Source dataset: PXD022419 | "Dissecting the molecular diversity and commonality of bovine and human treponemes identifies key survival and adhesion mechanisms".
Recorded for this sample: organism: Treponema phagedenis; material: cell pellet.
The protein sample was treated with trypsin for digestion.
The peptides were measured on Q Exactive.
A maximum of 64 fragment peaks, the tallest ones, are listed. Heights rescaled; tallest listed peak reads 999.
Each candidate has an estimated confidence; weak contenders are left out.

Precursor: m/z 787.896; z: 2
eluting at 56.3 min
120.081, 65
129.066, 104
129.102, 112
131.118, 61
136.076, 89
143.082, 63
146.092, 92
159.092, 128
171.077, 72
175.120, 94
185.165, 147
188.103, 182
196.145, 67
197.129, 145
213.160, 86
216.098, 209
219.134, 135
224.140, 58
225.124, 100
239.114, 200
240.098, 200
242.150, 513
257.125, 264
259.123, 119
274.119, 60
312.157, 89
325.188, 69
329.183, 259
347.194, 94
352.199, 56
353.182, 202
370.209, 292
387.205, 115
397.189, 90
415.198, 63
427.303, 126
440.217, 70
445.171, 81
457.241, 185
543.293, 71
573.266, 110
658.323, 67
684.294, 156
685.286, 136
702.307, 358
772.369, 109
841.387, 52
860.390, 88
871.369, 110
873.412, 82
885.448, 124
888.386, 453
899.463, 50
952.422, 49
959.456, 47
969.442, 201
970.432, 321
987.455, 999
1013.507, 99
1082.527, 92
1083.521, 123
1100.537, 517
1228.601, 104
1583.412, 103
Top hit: NTNDKEWVLQQLS
ID confidence: secure, 99%
Molecular formula: C68H107N19O24
Theoretical neutral mass: 1573.7736 Da
Share of listed intensity explained: 67%
Protein match: PTS system mannitol-specific EIICBA component (mtlA, A0A0B7H307)
Position in protein: 599-611
Observed mass: 1573.777 Da
Matched peaks:
mz,ion
219.134,y2
347.194,y3
216.098,b2
445.171,b4
573.266,b5
702.307,b6
888.386,b7
987.455,b8
1100.537,b9
1228.601,b10
329.183,y3-H2O
457.241,y4-H2O
684.294,b6-H2O
685.286,b6-NH3
969.442,b8-H2O
970.432,b8-NH3
1082.527,b9-H2O
1083.521,b9-NH3
188.103,a2
860.390,a7
959.456,a8
185.165,int(VL-CO)
213.160,int(VL)
242.150,int(LQ)
257.125,int(QQ)
370.209,int(LQQ)
397.189,int(EWV-H2O)
415.198,int(EWV)
543.293,int(KEWV)
159.092,imm. W